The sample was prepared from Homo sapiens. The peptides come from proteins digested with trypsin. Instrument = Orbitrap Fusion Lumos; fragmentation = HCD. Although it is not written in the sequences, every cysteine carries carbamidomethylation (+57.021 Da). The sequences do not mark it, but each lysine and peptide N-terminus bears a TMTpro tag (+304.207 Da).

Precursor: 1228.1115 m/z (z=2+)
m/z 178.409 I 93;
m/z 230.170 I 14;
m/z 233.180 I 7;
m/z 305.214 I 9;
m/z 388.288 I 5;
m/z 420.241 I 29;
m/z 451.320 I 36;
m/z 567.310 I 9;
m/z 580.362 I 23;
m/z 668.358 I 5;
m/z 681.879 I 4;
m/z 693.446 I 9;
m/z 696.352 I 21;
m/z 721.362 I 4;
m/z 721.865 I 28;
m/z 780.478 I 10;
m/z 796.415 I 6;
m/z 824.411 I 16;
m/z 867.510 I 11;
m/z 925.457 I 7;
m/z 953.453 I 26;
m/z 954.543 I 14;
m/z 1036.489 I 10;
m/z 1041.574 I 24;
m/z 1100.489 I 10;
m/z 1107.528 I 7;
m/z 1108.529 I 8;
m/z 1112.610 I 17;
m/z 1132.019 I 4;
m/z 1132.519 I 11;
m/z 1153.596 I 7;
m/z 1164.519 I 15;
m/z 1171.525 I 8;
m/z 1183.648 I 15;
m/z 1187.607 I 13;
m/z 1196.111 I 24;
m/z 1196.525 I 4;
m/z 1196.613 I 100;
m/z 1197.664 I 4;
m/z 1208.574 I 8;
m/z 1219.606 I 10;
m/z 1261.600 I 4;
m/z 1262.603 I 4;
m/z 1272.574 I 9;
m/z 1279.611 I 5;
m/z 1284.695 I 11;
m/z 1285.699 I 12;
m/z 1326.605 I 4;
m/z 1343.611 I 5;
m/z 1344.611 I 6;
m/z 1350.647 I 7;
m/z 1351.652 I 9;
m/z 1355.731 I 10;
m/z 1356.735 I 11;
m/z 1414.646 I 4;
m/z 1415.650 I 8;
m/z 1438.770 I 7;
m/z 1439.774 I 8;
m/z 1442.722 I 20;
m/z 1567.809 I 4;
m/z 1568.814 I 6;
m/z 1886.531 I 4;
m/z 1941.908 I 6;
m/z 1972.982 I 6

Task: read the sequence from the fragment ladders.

With a charge of 2+, the precursor at m/z 1228.1115 amounts to 2454.208 Da as a neutral molecule.

y series, read from the C-terminus, beginning at water plus a proton (19.018):
y1 451.320: +432.302 = K(+304.21)
y2 580.362: +129.042 = E
y3 693.446: +113.084 = L/I
y4 780.478: +87.032 = S
y5 867.510: +87.032 = S
y6 954.543: +87.033 = S
y7 1041.574: +87.031 = S
y8 1112.610: +71.036 = A
y9 1183.648: +71.038 = A
y10 1284.695: +101.047 = T
y11 1355.731: +71.036 = A
Gap between the last y ion and the whole peptide (MH+): 1099.48 = a stretch of undetermined residues

Reading the b ions from the N-terminus, with a proton (1.007) as the start:
b1 420.241: +419.234 = D with the terminal +304.21
b2 567.310: +147.069 = F
b3 696.352: +129.042 = E
b4 824.411: +128.059 = Q
b5 953.453: +129.042 = E
b6 1100.489: +147.036 = M(+15.99)
b7 1171.525: +71.036 = A
b8 1272.574: +101.049 = T
b9 1343.611: +71.037 = A
b10 1414.646: +71.035 = A

The assignment is DFEQEM[Oxidation]ATAASSSSLEK, and calculation gives its mass as 2454.208 Da. The mass differences alone cannot distinguish L from I.

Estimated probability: 99%
Matched peaks:
| m/z | ion |
|---|---|
| 305.214 | whole tag |
| 420.241 | b1 |
| 451.320 | y1 |
| 567.310 | b2 |
| 580.362 | y2 |
| 668.358 | a3 |
| 693.446 | y3 |
| 696.352 | b3 |
| 780.478 | y4 |
| 796.415 | a4 |
| 824.411 | b4 |
| 867.510 | y5 |
| 925.457 | a5 |
| 953.453 | b5 |
| 954.543 | y6 |
| 1036.489 | b6-CH4SO |
| 1041.574 | y7 |
| 1100.489 | b6 |
| 1107.528 | b7-CH4SO |
| 1108.529 | b7-CH4SO iso1 |
| 1112.610 | y8 |
| 1171.525 | b7 |
| 1183.648 | y9 |
| 1196.111 | precursor-CH4SO 2+ |
| 1208.574 | b8-CH4SO |
| 1219.606 | precursor-NH3 2+ |
| 1272.574 | b8 |
| 1279.611 | b9-CH4SO |
| 1284.695 | y10 |
| 1285.699 | y10 iso1 |
| 1343.611 | b9 |
| 1344.611 | b9 iso1 |
| 1350.647 | b10-CH4SO |
| 1351.652 | b10-CH4SO iso1 |
| 1355.731 | y11 |
| 1356.735 | y11 iso1 |
| 1414.646 | b10 |
| 1438.770 | y12-CH4SO |
| 1439.774 | y12-CH4SO iso1 |
| 1567.809 | y13-CH4SO |
| 1568.814 | y13-CH4SO iso1 |